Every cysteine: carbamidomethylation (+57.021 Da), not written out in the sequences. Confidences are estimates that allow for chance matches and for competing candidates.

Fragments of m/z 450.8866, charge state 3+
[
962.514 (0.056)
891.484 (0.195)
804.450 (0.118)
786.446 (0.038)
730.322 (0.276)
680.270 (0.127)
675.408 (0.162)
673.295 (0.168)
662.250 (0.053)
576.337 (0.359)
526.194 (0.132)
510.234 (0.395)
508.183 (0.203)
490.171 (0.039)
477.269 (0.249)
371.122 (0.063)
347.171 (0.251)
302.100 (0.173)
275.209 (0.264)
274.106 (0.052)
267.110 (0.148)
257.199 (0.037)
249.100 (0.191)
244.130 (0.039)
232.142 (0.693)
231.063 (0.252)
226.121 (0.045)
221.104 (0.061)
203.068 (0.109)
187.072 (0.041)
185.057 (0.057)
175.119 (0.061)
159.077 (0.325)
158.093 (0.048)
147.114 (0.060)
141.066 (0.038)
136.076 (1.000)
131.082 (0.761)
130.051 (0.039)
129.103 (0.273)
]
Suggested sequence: SADDASEVVSDKK
How sure: firm
PTMs: none
Chemical formula: C54H91N15O25
Calculated monoisotopic mass: 1349.6311 Da
Error: +5.1 ppm
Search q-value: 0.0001
Order taken from the database: S1-A2, S10-D11
Assigned peaks:
ion	m/z
y1-18	129.103
a2	131.082
b2-18	141.066
y1	147.114
b2	159.077
y2-18	257.199
b3	274.106
y2	275.209
int. ADD	302.100
b4-18	371.122
y4	477.269
y5	576.337
y6	675.408
y7-18	786.446
y7	804.450
y8	891.484
y9	962.514

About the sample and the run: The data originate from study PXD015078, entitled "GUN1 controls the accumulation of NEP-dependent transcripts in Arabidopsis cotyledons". The biological material was derived from Arabidopsis thaliana. Conditions of this sample: strain: Col-0; genotype: wild type; material: seedlings (cotyledons); treatment: none (no lincomycin); time: 6 days after sowing; extract: soluble protein fraction. The peptides result from digestion with trypsin. Measured on Q Exactive.